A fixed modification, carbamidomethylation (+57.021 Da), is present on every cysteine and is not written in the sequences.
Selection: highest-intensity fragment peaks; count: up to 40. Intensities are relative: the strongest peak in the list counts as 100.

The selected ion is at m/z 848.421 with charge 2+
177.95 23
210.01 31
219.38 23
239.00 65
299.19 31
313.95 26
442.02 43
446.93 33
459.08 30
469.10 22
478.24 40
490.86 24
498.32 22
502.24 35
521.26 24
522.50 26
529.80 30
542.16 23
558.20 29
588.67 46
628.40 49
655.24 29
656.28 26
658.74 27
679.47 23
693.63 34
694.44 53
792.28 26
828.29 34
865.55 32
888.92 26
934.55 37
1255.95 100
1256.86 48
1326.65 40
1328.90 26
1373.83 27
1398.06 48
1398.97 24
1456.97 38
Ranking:
- VAQAAPSHFNSQPWR | strong, 90%
Calculated monoisotopic mass: 1694.8277 Da
Bond coverage: 4 of 14
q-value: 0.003
Peak labels:
299.19,b3+
459.08,y7-H2O++
521.26,b6-NH3+
628.40,y10++
934.55,y7+
1255.95,y10+
1256.86,y10+ M+1
1326.65,y11+
1398.06,y12+
1398.97,y12+ M+1

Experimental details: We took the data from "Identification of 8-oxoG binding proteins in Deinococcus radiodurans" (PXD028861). Species sampled: Deinococcus radiodurans R1 = ATCC 13939 = DSM 20539. Recorded for this sample: strain: R1 (ATCC 13939); material: whole-cell lysate; genotype: wild type; treatment: 8-oxoG-modified RNA bait; medium: TGY; time: harvested at OD600 0.8; extract: RNA affinity pull-down eluate. For digestion, trypsin was used. The peptide ions were fragmented by HCD. Fragment tolerance: 0.5 m/z.